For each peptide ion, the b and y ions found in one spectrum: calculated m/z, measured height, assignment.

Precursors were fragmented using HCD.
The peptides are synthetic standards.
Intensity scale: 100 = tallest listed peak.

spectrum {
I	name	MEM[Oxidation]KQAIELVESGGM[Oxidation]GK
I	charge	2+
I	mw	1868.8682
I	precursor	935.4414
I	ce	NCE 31
#m/z (Th)	RelativeIntensity	assignment
204.134	18	y2
261.090	33	b2
408.126	60	b3
552.245	95	y6
664.279	61	b5
681.287	100	y7
735.316	28	b6
780.356	63	y8
848.400	34	b7
893.440	31	y9
1022.482	81	y10
1135.566	74	y11
1189.596	26	b10
1206.604	34	y12
}

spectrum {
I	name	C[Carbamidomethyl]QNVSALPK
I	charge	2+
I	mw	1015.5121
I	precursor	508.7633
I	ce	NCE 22
#m/z (Th)	RelativeIntensity	assignment
147.113	6	y1
244.166	100	y2
289.096	54	b2
357.250	12	y3
403.139	17	b3
428.287	8	y4
428.748	4	y8++
502.208	25	b4
515.319	63	y5
589.240	3	b5
614.387	23	y6
660.277	8	b6
728.430	89	y7
773.361	32	b7
856.489	4	y8
870.414	2	b8
}

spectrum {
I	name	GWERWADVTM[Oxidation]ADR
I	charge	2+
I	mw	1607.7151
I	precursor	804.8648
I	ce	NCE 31
#m/z (Th)	RelativeIntensity	assignment
175.119	72	y1
244.108	15	b2
290.146	4	y2
361.183	5	y3
373.151	4	b3
529.252	20	b4
551.259	3	b9++
609.266	4	y5
618.793	18	y10++
683.314	3	y11++
708.334	47	y6
786.368	13	b6
823.361	9	y7
894.399	7	y8
901.395	100	b7
1000.464	13	b8
1080.478	15	y9
1101.511	8	b9
1434.611	20	b12
}

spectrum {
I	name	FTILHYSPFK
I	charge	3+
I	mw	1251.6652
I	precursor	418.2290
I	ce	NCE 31
#m/z (Th)	RelativeIntensity	assignment
147.113	48	y1
249.123	12	b2
294.181	22	y2
306.679	1	b5++
362.207	1	b3
389.698	100	y6++
391.234	69	y3
446.240	39	y7++
478.266	59	y4
502.782	10	y8++
553.306	13	y9++
612.350	2	b5
641.329	66	y5
775.414	1	b6
778.388	48	y6
862.446	2	b7
891.472	38	y7
959.499	2	b8
1004.556	1	y8
}

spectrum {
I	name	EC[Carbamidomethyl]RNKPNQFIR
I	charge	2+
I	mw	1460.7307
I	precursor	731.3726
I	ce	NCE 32
#m/z (Th)	RelativeIntensity	assignment
175.119	33	y1
288.203	4	y2
290.081	3	b2
435.271	3	y3
446.182	9	b3
560.225	7	b4
563.330	3	y4
586.836	8	y9++
644.317	4	b10++
666.851	100	y10++
677.373	10	y5
688.320	13	b5
774.426	34	y6
902.521	13	y7
1016.564	16	y8
1027.474	4	b8
1287.626	9	b10
}

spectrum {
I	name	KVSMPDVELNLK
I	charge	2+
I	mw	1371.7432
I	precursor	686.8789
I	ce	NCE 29
#m/z (Th)	RelativeIntensity	assignment
147.113	10	y1
228.171	17	b2
260.197	7	y2
315.203	5	b3
374.240	10	y3
443.721	1	b8++
446.243	22	b4
464.261	7	y8++
487.324	11	y4
500.263	1	b9++
529.781	1	y9++
543.296	1	b5
557.284	2	b10++
613.826	3	b11++
616.366	7	y5
658.323	5	b6
715.435	12	y6
757.391	4	b7
830.462	6	y7
886.434	9	b8
927.515	100	y8
999.518	9	b9
1058.555	15	y9
1113.561	13	b10
1145.587	99	y10
1226.645	8	b11
1244.656	30	y11
}